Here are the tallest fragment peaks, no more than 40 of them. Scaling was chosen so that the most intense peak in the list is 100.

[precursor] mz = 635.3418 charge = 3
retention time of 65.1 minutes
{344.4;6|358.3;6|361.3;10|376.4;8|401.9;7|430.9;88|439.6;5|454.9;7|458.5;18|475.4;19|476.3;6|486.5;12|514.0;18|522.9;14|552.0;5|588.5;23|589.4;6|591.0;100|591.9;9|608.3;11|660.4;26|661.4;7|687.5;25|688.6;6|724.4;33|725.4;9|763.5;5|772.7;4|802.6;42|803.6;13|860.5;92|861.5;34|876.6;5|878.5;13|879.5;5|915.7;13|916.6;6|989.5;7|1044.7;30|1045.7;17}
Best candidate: unknown
Measured neutral mass: 1903.004 Da

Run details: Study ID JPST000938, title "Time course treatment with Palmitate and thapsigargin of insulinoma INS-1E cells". The sample comes from Rattus rattus. Sample conditions: material: INS-1E insulinoma cells; strain: INS-1E. Proteins were subjected to digestion with trypsin. Precursors were fragmented using CID; instrument: LTQ Orbitrap Velos. Low-resolution MS/MS; allow 0.5 m/z on fragment masses.